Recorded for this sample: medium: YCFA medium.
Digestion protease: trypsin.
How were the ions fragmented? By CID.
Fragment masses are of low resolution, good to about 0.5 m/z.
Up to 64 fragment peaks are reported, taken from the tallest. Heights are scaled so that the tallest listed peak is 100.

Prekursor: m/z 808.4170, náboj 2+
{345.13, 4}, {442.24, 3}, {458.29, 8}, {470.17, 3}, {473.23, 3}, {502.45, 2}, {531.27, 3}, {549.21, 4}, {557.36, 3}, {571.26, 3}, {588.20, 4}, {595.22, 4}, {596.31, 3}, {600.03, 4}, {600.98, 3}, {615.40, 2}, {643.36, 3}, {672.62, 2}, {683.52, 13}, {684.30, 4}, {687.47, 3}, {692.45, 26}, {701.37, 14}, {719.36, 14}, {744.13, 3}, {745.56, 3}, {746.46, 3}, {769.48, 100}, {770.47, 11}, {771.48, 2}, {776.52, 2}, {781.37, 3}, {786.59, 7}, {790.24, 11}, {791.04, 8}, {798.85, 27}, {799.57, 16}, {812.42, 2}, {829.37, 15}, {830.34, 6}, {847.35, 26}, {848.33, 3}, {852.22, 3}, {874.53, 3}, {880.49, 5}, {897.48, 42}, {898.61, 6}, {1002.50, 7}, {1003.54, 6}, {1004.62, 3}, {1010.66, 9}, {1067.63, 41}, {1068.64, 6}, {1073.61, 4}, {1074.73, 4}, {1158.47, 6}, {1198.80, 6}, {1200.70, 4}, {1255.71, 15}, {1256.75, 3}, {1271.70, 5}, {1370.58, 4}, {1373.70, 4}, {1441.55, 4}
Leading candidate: TMQGMGLQPDVIVAR
ID confidence: firm, 99%
PTMs: none; Intensity explained: 73%; Bonds covered: 11 of 14; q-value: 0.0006; Taxon: Butyrivibrio fibrisolvens; Measured neutral mass: 1614.819 Da
Marked peaks: y3 345.13 | y4 458.29 | y5 557.36 | y7 769.48 | y8 897.48 | y9 1010.66 | y10 1067.63 | y11 1198.80 | y11++ 600.03 | y12 1255.71 | y13++ 692.45 | b5 549.21 | b7 719.36 | b8 847.35 | b11 1158.47 | b12 1271.70 | b13 1370.58 | y8-NH3 880.49 | y13-H2O++ 683.52 | b5-H2O 531.27 | b6-H2O 588.20 | b7-H2O 701.37 | b8-H2O 829.37 | prec-H2O++ 799.57 | y7 iso1 770.47 | b8 iso1 848.33 | y8 iso1 898.61 | y10 iso1 1068.64 | y12 iso1 1256.75